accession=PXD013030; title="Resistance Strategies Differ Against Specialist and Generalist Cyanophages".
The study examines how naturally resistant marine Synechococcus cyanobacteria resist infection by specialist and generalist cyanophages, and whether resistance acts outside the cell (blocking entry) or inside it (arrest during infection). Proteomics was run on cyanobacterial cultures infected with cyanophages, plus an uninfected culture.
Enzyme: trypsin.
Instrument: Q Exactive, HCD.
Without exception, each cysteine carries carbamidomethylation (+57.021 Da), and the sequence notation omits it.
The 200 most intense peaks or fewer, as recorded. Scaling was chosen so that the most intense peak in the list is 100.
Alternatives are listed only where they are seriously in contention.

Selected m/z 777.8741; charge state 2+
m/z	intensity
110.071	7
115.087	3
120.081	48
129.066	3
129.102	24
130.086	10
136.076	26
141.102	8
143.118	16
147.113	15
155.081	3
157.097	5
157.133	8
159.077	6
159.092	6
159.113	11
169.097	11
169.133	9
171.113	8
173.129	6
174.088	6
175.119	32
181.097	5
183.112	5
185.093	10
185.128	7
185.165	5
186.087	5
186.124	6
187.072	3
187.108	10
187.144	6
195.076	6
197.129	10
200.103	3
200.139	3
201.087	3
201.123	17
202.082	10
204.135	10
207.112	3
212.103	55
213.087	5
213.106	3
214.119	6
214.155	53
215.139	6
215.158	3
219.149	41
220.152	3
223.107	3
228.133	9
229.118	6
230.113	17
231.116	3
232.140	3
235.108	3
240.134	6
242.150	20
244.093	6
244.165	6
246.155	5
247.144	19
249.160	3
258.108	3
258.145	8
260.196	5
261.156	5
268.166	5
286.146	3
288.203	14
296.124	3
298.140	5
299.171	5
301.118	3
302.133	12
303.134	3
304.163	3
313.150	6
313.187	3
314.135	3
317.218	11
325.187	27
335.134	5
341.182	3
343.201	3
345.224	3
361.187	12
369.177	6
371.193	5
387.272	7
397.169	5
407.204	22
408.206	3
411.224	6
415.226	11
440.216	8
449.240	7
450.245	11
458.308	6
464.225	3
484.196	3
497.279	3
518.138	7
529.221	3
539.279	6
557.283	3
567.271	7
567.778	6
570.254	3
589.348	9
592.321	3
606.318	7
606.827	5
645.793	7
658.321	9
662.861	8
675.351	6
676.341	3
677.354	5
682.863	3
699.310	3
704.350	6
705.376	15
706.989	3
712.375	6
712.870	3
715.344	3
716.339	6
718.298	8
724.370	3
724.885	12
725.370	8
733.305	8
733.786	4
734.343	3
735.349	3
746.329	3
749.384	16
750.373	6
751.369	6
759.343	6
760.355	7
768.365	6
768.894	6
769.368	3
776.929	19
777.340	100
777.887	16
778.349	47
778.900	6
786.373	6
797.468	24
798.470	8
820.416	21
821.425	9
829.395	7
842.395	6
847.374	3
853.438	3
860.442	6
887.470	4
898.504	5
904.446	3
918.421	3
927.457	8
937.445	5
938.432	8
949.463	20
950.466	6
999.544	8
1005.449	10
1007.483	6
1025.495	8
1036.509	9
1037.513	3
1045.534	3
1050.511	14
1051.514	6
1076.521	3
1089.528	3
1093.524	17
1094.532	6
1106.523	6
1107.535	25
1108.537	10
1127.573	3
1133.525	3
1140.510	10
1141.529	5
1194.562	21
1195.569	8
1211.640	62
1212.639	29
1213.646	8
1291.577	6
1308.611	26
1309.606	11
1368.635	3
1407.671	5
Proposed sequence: FVNSGTEACMAVLR [0.99]
Elemental formula: C65H107N19O21S2; Calculated mass: 1553.7330 Da; Bonds covered: 13 of 13; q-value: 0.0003; Residues the ladder does not order: none
Ions assigned:
120.081	Imm-F
175.119	y1
219.149	a2
220.152	a2 13C
247.144	b2
288.203	y2
302.133	int TEA
303.134	int TEA 13C
361.187	b3
387.272	y3
458.308	y4
589.348	y5
645.793	y12-H2O 2+
718.298	b7-NH3
749.384	y6
820.416	y7
821.425	y7 13C
949.463	y8
950.466	y8 13C
1050.511	y9
1051.514	y9 13C
1089.528	y10-H2O
1107.535	y10
1108.537	y10 13C
1194.562	y11
1195.569	y11 13C
1291.577	y12-NH3
1308.611	y12
1309.606	y12 13C
1407.671	y13